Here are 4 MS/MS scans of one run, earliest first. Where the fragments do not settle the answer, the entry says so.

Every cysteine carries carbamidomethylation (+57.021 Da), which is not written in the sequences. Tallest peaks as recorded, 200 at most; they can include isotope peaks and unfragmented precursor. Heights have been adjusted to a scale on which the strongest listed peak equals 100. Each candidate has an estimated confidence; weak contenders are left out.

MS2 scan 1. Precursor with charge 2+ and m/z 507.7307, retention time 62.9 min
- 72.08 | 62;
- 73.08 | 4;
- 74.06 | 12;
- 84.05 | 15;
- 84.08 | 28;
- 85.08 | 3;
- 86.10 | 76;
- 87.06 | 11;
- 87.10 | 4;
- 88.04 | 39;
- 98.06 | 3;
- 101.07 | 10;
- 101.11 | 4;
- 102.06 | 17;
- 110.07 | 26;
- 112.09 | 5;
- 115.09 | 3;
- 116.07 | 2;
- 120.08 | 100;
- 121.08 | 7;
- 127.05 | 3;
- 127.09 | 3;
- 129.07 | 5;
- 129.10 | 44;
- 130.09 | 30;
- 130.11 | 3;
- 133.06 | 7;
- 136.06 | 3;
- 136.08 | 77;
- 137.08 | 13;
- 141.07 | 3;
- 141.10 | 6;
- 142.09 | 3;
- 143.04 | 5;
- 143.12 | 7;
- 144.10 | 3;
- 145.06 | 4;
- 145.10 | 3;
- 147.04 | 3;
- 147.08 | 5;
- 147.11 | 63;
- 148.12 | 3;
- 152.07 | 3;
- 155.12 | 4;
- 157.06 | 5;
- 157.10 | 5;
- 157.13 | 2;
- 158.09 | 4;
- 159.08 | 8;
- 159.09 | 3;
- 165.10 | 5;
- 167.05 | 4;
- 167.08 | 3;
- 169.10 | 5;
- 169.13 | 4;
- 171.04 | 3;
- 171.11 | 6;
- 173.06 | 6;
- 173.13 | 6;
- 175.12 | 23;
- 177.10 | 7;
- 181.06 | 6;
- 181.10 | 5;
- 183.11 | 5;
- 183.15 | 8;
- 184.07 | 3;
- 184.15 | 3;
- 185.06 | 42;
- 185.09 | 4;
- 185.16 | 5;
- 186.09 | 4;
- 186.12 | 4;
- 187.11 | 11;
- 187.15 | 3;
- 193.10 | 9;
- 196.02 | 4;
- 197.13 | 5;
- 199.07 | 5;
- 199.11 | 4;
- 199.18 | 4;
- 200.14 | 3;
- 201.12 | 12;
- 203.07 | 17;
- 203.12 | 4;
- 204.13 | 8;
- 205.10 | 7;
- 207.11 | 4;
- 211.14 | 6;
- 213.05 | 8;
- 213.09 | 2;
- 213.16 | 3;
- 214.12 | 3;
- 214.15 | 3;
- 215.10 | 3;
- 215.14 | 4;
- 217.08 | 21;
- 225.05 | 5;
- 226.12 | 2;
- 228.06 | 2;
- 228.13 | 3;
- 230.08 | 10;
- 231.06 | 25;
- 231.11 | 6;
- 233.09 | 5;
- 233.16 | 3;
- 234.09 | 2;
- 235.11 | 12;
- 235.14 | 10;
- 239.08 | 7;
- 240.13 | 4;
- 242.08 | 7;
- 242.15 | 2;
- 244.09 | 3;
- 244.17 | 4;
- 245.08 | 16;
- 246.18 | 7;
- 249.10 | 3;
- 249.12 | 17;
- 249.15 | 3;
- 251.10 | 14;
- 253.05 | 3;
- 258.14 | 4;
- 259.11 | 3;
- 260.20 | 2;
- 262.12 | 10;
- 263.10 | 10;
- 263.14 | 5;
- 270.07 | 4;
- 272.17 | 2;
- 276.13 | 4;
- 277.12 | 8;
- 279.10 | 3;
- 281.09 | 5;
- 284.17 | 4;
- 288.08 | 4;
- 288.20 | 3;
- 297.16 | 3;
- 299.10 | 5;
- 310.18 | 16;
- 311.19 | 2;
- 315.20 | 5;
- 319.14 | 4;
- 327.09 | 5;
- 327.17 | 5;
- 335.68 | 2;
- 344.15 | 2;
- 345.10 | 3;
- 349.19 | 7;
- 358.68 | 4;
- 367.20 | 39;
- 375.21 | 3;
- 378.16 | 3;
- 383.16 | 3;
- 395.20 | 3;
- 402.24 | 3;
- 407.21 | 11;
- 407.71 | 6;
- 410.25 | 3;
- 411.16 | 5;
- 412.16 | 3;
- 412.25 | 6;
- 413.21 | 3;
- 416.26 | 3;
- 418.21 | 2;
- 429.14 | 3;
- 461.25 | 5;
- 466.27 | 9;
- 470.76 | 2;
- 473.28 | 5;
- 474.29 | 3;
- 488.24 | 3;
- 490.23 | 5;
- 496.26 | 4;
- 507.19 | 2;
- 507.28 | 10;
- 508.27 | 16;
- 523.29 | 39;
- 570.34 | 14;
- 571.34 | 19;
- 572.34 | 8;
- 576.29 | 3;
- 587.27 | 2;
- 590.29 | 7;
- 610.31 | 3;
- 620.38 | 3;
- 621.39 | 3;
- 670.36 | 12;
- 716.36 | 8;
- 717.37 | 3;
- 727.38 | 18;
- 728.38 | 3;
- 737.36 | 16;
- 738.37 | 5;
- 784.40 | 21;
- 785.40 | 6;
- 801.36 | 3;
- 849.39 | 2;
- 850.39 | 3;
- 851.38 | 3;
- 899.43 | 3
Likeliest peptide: DN[+0.9840]GGFGVGYK, very high
Theoretical neutral mass: 1013.4454 Da; Share of listed intensity explained: 45%; Observed mass: 1013.447 Da
Ion assignments:
72.08: imm V
73.08: imm V isotope
84.08: imm K-NH3
85.08: imm K-NH3 isotope
88.04: a1
101.11: imm K
120.08: imm F
121.08: imm F isotope
129.10: y1-H2O
130.09: y1-NH3
130.11: y1-H2O isotope
136.08: imm Y
137.08: imm Y isotope
145.06: internal-N[+0.9840]G-CO
147.11: y1
148.12: y1 isotope
157.10: internal-GV
173.06: internal-N[+0.9840]G
177.10: internal-GF-CO
203.07: a2
205.10: internal-GF
213.05: b2-H2O
214.12: internal-GVG
230.08: internal-N[+0.9840]GG
231.06: b2
262.12: internal-GGF
270.07: b3-H2O
288.08: b3
310.18: y2
319.14: internal-GGFG
327.09: b4-H2O
327.17: y6-NH3 2+
335.68: y6 2+
345.10: b4
349.19: y3-H2O
367.20: y3
466.27: y4
523.29: y5
670.36: y6
727.38: y7
784.40: y8
785.40: y8 isotope
899.43: y9

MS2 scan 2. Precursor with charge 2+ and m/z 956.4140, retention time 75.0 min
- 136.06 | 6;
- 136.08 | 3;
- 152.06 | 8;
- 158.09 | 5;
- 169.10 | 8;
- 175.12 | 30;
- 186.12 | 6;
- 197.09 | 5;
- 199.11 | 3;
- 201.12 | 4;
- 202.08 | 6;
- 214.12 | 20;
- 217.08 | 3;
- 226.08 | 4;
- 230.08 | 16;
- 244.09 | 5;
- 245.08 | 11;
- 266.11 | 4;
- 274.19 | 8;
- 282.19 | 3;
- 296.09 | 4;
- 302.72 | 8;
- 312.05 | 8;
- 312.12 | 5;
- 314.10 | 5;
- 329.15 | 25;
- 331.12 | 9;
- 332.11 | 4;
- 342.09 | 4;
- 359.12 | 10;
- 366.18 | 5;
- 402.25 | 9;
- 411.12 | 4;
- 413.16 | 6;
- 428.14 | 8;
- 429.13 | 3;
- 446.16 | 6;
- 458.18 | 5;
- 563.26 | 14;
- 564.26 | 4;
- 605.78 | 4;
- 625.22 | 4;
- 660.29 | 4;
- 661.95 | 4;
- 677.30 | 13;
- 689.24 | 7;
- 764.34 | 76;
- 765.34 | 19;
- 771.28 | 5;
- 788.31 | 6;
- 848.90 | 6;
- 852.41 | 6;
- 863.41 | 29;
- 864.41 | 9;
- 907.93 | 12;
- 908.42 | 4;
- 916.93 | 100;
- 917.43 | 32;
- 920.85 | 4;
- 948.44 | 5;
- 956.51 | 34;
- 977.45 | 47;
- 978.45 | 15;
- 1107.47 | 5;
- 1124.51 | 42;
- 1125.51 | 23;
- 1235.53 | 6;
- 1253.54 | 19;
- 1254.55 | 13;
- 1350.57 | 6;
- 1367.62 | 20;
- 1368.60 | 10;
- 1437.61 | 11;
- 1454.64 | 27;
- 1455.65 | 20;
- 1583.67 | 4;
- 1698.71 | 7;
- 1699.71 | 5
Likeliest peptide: VNDESNEFNVSNCQ[+0.9840]VR, moderate or VNDESNEFNVSN[+0.9840]CQVR, very low
The doubt is over which residue is modified.
Observed mass: 1910.813 Da
Ion assignments (best match):
158.09: y1-NH3
175.12: y1
186.12: a2
197.09: b2-NH3
202.08: internal-SN
214.12: b2
217.08: internal-ES
226.08: internal-NE-H2O
230.08: internal-ND
244.09: internal-NE
245.08: internal-DE
274.19: y2
312.12: b3-NH3
314.10: internal-DES-H2O
329.15: b3
331.12: internal-ESN
332.11: internal-DES
359.12: internal-NDE
446.16: internal-NDES
458.18: b4
563.26: y4
564.26: y4 isotope
660.29: y5-NH3
677.30: y5
764.34: y6
765.34: y6 isotope
771.28: b7-NH3
788.31: b7
863.41: y7
864.41: y7 isotope
977.45: y8
978.45: y8 isotope
1124.51: y9
1125.51: y9 isotope
1350.57: y11-NH3
1437.61: y12-NH3
1454.64: y12
1455.65: y12 isotope
1583.67: y13
1698.71: y14
1699.71: y14 isotope

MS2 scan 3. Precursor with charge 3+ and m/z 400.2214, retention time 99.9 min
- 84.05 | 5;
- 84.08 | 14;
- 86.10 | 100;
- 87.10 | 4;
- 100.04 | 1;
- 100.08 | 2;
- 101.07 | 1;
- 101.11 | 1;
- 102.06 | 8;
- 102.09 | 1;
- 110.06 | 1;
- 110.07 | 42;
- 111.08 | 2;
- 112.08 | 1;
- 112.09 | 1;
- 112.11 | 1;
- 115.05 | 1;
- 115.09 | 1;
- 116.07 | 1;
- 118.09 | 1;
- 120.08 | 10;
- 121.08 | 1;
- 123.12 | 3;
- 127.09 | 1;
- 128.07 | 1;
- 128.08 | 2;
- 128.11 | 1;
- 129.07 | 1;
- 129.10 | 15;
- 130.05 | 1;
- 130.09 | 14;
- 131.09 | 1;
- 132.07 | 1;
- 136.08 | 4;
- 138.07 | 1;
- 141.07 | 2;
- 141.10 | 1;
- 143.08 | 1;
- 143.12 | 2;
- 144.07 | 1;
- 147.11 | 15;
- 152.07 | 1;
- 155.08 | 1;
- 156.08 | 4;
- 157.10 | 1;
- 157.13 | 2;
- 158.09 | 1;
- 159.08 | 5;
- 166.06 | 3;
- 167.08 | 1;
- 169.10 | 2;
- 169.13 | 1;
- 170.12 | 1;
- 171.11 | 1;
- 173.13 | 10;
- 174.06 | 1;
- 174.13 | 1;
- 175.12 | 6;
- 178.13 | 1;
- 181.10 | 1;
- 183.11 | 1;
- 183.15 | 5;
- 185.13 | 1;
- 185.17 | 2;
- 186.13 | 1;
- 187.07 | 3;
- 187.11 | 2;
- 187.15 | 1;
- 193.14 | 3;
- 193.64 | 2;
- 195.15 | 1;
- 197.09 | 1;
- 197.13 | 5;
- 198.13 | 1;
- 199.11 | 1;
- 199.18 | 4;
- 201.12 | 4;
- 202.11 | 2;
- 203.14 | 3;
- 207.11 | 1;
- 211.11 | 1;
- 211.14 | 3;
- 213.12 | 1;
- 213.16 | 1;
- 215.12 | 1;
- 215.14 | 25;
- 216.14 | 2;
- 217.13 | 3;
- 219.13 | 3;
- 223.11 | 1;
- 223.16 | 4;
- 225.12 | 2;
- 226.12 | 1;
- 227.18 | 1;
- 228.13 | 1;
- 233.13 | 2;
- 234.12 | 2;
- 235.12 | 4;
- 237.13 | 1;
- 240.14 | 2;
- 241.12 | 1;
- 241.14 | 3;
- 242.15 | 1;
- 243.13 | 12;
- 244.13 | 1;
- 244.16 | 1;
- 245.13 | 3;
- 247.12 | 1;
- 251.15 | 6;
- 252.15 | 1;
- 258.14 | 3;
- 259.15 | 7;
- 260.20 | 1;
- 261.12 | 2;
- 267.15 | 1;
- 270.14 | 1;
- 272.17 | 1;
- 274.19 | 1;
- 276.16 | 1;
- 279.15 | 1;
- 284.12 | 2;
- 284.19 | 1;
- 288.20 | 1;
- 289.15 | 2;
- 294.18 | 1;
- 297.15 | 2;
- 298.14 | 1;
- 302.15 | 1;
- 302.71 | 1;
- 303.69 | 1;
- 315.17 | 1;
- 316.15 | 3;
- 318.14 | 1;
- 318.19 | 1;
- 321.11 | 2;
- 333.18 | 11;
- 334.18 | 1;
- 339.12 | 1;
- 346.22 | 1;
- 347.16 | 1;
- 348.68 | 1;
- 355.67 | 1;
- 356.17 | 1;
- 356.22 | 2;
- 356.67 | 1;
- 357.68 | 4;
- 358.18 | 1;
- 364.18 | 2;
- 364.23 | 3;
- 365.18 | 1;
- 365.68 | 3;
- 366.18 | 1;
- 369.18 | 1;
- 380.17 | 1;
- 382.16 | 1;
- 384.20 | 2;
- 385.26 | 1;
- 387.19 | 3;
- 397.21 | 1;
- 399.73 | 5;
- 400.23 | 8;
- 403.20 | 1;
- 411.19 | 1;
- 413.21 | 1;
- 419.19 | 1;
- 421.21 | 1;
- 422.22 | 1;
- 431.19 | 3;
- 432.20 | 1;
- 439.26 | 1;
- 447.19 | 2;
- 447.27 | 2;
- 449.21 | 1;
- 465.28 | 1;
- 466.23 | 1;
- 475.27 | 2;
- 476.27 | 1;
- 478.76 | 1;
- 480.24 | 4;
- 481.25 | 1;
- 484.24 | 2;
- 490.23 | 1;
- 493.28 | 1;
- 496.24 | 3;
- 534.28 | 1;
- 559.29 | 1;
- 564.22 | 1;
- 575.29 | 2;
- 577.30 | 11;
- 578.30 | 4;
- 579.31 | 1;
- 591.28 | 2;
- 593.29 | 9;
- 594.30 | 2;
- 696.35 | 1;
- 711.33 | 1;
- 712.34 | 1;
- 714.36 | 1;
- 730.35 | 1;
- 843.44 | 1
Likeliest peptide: IELLHP[+15.9949]FGEK, moderate
Observed mass: 1197.642 Da
Ion assignments:
84.05: imm E-H2O
84.08: imm K-NH3
86.10: imm L/I
87.10: imm L/I isotope
101.11: imm K
102.06: imm E
110.07: imm H
111.08: imm H isotope
120.08: imm F
121.08: imm F isotope
129.10: y1-H2O
130.09: y1-NH3
131.09: y1-NH3 isotope
147.11: y1
159.08: internal-GE-CO
187.07: internal-GE
199.18: internal-LL-CO
215.14: a2
216.14: a2 isotope
223.16: internal-LH-CO
225.12: b2-H2O
227.18: internal-LL
233.13: internal-P[+15.9949]F-CO
243.13: b2
244.13: b2 isotope
251.15: internal-LH
252.15: internal-LH isotope
258.14: y2-H2O
261.12: internal-P[+15.9949]F
276.16: y2
297.15: y5 2+
303.69: b5 2+
315.17: y3-H2O
316.15: y3-NH3
318.14: internal-P[+15.9949]FG
333.18: y3
334.18: y3 isotope
356.22: b3
364.23: internal-LLH
365.68: y6 2+
366.18: y6 2+ isotope
413.21: y7-H2O 2+
422.22: y7 2+
447.19: internal-P[+15.9949]FGE
478.76: y8 2+
480.24: y4
481.25: y4 isotope
493.28: internal-ELLH
534.28: y9-H2O 2+
575.29: y5-H2O
593.29: y5
594.30: y5 isotope
712.34: y6-H2O
730.35: y6
843.44: y7

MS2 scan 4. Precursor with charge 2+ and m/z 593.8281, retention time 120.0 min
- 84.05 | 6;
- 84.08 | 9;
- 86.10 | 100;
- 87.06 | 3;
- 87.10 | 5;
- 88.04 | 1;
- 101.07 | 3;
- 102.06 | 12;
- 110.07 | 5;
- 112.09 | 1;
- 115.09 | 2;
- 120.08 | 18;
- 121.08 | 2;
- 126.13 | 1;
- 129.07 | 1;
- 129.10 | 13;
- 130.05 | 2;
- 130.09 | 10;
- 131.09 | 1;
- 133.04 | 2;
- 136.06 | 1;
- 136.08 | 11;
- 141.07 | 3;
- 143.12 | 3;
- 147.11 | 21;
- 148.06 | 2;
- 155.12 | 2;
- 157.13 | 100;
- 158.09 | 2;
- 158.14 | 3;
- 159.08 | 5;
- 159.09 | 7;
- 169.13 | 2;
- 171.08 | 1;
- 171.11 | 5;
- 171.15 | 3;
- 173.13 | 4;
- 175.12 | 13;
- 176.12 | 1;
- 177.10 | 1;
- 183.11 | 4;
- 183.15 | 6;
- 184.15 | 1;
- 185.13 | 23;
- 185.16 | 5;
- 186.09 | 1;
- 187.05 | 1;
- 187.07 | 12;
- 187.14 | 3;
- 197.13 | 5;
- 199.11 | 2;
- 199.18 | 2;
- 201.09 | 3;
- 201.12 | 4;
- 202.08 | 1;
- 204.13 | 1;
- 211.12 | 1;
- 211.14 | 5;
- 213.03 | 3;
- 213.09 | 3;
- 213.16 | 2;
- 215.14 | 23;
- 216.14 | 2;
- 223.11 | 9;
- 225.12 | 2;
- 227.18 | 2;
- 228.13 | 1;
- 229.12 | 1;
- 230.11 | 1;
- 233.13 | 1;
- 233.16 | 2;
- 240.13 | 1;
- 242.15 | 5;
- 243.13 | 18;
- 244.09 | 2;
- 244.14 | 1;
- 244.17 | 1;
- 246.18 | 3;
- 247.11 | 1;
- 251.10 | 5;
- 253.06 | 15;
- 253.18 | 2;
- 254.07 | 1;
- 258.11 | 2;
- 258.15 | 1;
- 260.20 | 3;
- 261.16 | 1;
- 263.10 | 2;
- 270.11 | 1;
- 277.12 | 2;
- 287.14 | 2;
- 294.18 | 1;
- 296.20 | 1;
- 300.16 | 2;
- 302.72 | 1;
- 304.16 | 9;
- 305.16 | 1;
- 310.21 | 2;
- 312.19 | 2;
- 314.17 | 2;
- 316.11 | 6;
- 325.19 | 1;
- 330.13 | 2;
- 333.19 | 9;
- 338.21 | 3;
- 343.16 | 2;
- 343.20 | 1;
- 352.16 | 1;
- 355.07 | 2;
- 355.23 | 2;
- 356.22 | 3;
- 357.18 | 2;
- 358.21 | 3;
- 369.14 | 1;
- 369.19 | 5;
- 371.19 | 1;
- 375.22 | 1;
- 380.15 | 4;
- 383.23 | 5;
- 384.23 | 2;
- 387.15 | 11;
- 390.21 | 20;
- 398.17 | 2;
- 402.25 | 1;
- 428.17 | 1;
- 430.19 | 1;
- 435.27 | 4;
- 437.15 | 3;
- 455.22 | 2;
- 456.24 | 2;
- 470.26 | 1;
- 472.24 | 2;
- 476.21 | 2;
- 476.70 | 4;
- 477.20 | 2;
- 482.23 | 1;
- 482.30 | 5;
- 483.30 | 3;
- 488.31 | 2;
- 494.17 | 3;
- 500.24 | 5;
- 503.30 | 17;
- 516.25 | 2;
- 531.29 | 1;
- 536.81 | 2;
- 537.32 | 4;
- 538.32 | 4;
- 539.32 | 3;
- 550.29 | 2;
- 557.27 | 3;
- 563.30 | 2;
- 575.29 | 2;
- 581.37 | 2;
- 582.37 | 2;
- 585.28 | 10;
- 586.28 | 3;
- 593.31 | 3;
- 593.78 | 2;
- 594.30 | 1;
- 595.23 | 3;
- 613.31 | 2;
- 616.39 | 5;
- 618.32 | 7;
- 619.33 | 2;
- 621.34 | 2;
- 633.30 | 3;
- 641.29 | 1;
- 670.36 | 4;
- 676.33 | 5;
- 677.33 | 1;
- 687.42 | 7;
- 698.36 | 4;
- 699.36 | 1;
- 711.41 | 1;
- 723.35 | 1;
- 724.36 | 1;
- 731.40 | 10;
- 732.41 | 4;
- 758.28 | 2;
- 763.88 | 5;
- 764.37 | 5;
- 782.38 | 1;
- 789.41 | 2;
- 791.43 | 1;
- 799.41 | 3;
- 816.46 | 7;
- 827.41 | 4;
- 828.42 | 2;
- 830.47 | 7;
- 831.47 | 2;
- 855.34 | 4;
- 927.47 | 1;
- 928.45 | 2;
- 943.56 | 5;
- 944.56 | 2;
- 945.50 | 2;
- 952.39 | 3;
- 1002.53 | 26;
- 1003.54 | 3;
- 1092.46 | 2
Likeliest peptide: AIGEEAILGWK, very high
Theoretical neutral mass: 1185.6394 Da; Share of listed intensity explained: 49%; Observed mass: 1185.642 Da
Ion assignments:
84.05: imm E-H2O
84.08: imm K-NH3
86.10: imm L/I
87.10: imm L/I isotope
102.06: imm E
129.10: y1-H2O
130.09: y1-NH3
131.09: y1-NH3 isotope
143.12: internal-IG-CO
147.11: y1
157.13: a2
158.14: a2 isotope
159.08: internal-GE-CO
159.09: imm W
171.11: internal-IG
185.13: b2
187.07: internal-GE
199.18: internal-IL-CO
201.09: internal-EA
227.18: internal-IL
242.15: b3
300.16: internal-IGE
314.17: internal-EAI
316.11: internal-GEE
330.13: internal-EEA
333.19: y2
343.20: a4
355.23: internal-AILG
371.19: b4
387.15: internal-GEEA
390.21: y3
472.24: a5
482.23: b5-H2O
500.24: b5
503.30: y4
616.39: y5
687.42: y6
816.46: y7
945.50: y8
1002.53: y9

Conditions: Species listed for the study: Caenorhabditis elegans and Homo sapiens. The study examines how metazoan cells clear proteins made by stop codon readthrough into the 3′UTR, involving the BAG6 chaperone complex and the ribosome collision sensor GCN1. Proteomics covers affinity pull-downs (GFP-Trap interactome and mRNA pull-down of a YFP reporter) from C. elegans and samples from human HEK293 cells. Digestion was done with trypsin. Acquisition: HCD on Q Exactive HF.